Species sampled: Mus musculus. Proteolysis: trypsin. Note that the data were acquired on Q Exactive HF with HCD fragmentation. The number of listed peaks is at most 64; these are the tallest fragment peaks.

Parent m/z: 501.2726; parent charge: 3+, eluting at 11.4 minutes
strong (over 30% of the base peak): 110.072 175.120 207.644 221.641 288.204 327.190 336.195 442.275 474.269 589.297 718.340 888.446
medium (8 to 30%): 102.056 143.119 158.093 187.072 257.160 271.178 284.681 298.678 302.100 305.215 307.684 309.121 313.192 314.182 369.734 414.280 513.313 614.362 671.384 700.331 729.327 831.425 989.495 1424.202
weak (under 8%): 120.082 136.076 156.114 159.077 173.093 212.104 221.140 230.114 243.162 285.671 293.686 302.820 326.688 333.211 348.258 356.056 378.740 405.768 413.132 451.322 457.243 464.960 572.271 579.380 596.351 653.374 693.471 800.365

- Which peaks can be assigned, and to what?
  - y1, 175.120
- y2, 288.204
- y4, 474.269
- y5, 589.297
- y6, 718.340
- y7, 831.425
- y8, 888.446
- y9, 989.495
- b1, 442.275
- b1^2, 221.641
- b2, 513.313
- b2^2, 257.160
- b3, 614.362
- b3^2, 307.684
- b4, 671.384
- b4^2, 336.195
- y1-17, 158.093
- y2-17, 271.178
- y4-17, 457.243
- y5-17, 572.271
- y6-18, 700.331
- b3-18, 596.351
- b3-18^2, 298.678
- b4-18, 653.374
- b4-18^2, 327.190
- a1, 414.280
- int(TG), 159.077
- int(AT), 173.093
- int(GE), 187.072
- int(ATG-18), 212.104
- int(ATG), 230.114
- int(EDG), 302.100
- imm(E), 102.056
- imm(H), 110.072
- intact tag, 305.215

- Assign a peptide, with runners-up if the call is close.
  (tmtpro)-HATGIEDGELR, probability 99%